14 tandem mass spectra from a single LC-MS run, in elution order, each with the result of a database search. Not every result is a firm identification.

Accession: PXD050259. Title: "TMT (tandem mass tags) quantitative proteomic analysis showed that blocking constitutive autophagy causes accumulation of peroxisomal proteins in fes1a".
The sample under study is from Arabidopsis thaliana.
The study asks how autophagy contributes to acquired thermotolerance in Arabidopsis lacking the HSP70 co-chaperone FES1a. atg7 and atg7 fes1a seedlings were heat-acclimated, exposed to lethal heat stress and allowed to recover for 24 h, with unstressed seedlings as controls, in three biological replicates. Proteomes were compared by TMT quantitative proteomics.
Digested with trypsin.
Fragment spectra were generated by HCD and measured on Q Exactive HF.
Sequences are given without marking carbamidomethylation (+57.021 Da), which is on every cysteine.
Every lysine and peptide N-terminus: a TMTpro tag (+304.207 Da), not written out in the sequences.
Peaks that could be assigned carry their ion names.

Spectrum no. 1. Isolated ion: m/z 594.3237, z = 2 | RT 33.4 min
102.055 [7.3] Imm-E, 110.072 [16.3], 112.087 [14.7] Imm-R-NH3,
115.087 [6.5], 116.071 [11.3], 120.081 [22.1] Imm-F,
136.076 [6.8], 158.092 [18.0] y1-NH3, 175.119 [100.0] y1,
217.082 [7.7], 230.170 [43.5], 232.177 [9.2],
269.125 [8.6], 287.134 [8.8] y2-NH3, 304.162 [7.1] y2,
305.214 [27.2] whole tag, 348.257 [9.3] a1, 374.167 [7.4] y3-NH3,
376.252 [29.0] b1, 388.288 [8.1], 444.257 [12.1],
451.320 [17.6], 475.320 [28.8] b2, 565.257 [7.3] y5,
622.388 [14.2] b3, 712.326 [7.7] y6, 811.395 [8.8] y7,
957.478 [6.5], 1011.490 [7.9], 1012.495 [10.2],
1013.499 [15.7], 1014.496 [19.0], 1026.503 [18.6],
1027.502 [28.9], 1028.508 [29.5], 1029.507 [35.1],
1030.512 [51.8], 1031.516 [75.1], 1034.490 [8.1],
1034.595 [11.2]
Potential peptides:
- AVFSSSER at M+1 99%

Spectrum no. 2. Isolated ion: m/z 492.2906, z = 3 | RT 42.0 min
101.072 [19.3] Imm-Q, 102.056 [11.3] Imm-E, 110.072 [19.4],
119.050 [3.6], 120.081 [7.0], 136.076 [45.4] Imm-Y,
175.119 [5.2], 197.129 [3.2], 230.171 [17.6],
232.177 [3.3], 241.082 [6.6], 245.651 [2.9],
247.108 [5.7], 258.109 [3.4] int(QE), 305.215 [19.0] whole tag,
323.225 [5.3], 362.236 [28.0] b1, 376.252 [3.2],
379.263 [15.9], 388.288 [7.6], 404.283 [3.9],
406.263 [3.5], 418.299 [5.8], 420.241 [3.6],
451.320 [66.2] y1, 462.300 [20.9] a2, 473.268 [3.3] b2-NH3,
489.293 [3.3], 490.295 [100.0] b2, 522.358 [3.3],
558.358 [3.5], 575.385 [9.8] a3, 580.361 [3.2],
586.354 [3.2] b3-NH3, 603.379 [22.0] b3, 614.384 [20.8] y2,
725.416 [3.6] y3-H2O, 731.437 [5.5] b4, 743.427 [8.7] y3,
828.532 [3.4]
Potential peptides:
- GQLQEYK at M+1 99%

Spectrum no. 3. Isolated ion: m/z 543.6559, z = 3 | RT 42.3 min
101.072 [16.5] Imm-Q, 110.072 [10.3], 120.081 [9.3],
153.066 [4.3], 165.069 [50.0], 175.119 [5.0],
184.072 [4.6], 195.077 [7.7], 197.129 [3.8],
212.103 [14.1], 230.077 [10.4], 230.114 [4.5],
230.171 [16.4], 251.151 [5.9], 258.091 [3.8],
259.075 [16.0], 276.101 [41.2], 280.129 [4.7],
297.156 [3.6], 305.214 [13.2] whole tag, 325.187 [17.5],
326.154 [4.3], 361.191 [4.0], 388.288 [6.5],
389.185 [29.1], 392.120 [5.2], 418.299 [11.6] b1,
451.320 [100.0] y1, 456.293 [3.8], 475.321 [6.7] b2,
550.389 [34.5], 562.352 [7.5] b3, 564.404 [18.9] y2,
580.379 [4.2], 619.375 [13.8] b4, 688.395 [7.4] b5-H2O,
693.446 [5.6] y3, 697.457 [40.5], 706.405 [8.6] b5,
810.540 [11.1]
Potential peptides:
- IGSGSTQEIK at M+1 99%

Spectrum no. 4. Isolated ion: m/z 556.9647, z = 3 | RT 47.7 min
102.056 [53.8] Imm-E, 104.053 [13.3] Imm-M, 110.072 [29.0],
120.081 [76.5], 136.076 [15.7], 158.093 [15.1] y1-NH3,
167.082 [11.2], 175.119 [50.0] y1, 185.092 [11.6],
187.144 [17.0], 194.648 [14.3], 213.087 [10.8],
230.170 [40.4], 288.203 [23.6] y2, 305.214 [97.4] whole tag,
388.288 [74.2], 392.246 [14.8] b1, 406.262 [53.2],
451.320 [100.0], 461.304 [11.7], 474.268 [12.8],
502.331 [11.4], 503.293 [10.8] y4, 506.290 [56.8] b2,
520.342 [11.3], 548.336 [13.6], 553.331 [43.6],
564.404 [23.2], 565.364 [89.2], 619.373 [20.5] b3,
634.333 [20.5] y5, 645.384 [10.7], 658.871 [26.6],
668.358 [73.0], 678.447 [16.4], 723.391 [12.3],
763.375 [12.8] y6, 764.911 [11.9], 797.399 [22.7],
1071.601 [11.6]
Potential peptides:
- SNLTNAEMTNLR at M+1 98%

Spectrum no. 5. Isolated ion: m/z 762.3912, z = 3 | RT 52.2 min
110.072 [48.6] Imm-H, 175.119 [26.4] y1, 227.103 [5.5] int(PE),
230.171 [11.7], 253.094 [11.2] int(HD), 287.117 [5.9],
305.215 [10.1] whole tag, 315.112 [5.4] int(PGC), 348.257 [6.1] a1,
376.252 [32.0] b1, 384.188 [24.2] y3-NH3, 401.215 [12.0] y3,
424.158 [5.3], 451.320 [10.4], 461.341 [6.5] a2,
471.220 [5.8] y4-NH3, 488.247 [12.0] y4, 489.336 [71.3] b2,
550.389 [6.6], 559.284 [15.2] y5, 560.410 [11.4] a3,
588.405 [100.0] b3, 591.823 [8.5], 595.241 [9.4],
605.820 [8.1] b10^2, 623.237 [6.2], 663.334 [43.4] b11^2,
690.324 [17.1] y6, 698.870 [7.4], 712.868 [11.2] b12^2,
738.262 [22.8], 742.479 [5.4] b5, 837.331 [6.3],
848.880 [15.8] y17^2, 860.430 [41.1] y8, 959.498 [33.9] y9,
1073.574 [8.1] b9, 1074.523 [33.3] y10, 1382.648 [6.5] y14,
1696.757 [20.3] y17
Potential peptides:
- ALVPGCGGGHDVVAMASPER at M+1 99%

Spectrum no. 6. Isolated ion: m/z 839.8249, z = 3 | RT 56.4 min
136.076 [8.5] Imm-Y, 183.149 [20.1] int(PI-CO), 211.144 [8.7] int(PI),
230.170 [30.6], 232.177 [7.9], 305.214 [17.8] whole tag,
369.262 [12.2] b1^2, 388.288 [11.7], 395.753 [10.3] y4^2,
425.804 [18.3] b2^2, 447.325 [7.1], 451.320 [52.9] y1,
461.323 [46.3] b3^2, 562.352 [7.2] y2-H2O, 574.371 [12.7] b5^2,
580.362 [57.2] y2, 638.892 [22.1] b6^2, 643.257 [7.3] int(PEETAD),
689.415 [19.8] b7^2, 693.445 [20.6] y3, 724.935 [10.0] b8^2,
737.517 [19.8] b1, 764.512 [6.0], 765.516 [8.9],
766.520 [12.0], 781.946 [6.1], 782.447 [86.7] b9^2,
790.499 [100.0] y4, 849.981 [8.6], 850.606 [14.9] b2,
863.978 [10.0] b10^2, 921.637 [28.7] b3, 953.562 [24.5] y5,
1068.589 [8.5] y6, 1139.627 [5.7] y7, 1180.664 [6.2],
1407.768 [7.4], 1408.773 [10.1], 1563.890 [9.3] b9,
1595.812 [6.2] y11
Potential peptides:
- KLAPEETADYPIEK at M+1 99%

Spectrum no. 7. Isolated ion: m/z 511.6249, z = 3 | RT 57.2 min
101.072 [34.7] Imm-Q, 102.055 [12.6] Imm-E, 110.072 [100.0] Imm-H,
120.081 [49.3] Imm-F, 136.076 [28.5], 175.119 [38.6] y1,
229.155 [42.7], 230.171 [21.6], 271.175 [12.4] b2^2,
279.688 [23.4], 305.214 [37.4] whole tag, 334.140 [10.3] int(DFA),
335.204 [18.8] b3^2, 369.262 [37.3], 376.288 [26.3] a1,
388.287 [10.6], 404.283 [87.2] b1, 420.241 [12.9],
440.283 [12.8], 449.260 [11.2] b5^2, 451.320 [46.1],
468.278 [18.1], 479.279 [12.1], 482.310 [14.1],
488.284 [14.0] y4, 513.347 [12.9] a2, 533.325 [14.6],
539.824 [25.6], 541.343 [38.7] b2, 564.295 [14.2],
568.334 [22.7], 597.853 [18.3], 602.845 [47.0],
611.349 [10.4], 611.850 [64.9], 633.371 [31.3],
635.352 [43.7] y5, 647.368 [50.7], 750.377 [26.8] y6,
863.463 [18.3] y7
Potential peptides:
- VHQLDFALER at M+1 99%

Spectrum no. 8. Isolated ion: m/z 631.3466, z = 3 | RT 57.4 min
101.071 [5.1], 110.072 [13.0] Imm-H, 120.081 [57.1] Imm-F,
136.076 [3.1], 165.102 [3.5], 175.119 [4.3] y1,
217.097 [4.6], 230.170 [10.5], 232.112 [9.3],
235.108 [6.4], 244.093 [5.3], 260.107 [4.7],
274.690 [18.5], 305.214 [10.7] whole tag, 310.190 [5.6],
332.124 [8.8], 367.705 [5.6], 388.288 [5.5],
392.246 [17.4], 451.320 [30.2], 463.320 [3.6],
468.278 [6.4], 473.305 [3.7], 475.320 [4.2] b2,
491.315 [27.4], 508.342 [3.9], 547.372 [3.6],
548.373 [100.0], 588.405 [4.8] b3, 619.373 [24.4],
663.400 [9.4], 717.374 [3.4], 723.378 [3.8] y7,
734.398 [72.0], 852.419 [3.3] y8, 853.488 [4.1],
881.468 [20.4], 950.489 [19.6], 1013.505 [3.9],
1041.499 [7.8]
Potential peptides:
- GLLPDTHEFSATAAR at M+2 60%
- SVAGGFMSPNMGK at M+1 10%
The fragments do not clearly separate these candidates.

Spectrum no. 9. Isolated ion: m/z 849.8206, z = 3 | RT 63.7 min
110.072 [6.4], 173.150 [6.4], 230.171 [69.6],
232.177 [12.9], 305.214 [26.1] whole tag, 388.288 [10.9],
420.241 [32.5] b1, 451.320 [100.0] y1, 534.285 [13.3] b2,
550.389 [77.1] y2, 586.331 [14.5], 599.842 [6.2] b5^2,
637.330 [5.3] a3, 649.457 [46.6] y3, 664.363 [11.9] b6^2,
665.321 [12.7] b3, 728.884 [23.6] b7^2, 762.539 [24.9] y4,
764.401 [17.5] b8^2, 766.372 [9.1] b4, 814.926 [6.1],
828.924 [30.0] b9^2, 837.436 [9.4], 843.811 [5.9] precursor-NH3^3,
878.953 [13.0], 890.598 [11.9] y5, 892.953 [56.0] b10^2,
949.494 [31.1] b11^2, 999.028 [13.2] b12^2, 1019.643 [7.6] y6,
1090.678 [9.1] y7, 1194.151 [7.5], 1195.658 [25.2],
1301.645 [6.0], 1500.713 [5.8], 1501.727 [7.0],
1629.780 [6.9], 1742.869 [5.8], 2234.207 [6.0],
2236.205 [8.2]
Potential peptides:
- DNMTKEEAEQLVVK at M+1 99%

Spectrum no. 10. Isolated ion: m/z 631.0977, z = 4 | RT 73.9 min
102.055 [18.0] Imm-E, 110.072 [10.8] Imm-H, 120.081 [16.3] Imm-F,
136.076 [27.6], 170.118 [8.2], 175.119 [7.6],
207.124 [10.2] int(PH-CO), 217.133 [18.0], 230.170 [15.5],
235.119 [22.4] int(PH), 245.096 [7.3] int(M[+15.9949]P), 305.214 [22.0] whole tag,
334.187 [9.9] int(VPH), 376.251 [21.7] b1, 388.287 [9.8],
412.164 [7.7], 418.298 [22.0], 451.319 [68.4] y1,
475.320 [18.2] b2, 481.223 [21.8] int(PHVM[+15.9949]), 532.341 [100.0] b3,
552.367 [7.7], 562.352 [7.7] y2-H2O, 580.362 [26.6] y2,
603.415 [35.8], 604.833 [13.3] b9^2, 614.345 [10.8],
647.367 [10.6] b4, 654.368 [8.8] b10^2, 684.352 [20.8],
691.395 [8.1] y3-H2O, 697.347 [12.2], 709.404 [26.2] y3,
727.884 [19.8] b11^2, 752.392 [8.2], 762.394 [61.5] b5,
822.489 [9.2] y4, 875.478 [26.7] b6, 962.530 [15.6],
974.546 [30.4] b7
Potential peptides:
- AVGDDIVPHVM[+15.9949]PFIEEK at M+1 99%

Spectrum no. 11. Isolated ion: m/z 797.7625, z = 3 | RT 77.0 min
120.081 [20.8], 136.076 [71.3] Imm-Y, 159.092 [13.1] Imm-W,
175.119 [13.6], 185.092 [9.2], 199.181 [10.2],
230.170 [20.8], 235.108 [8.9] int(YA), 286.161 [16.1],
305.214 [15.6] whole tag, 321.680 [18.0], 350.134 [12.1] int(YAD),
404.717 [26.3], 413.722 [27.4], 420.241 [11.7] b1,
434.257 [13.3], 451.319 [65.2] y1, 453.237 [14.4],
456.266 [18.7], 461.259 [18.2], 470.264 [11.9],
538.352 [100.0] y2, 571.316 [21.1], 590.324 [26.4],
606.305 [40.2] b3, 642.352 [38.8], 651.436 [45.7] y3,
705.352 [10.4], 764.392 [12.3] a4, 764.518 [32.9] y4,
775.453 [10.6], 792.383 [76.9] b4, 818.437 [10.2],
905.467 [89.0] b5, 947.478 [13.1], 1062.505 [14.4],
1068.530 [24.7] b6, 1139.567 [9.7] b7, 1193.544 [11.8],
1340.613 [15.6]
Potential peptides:
- DGEWLYADSDGILISK at M+1 99%

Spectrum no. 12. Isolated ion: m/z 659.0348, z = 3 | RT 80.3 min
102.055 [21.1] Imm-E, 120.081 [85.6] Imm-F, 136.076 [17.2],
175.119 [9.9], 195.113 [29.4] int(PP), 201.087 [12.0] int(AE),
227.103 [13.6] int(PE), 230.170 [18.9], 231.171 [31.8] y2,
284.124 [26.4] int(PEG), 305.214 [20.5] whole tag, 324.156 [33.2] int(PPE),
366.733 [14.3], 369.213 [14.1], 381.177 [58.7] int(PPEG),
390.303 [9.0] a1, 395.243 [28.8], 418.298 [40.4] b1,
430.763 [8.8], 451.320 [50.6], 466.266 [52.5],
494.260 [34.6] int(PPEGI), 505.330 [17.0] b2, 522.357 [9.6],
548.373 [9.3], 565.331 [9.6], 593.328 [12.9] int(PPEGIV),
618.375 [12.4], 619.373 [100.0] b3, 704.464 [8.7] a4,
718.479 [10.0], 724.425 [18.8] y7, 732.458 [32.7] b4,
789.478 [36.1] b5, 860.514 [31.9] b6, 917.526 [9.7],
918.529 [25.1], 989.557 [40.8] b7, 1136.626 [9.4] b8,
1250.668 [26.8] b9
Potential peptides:
- LSNLGAEFNPPEGIVI at M+1 99%

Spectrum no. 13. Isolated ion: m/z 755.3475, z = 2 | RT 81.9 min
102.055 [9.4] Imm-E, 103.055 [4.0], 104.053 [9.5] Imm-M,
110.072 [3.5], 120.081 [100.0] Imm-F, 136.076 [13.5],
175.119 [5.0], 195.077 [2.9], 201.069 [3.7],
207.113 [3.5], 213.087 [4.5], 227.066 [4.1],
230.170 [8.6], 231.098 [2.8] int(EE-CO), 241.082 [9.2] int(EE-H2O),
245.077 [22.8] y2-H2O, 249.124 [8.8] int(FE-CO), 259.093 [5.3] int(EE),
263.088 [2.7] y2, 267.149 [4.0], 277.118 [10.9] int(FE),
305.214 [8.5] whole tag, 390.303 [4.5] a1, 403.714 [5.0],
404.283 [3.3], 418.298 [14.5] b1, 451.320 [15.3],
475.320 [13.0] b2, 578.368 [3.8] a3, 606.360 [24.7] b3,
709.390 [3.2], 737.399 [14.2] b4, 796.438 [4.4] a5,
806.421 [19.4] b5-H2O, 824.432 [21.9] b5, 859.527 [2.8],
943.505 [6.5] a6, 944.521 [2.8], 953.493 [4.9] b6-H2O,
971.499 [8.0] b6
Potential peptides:
- LGMMSFFEED 99%
Termini: one end was not made by the enzyme

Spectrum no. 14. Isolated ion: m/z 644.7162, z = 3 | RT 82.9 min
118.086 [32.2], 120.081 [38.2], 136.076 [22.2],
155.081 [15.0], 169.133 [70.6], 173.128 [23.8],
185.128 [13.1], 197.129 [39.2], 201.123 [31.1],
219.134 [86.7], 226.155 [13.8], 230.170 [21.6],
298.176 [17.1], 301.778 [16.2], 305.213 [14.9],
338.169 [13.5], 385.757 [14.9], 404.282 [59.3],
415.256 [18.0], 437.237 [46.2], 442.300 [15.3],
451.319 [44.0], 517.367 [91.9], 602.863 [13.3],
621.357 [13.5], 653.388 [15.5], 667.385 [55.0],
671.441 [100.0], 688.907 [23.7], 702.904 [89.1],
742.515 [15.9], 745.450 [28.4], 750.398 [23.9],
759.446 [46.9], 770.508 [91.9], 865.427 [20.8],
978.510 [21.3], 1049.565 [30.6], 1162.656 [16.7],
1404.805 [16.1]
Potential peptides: no confident match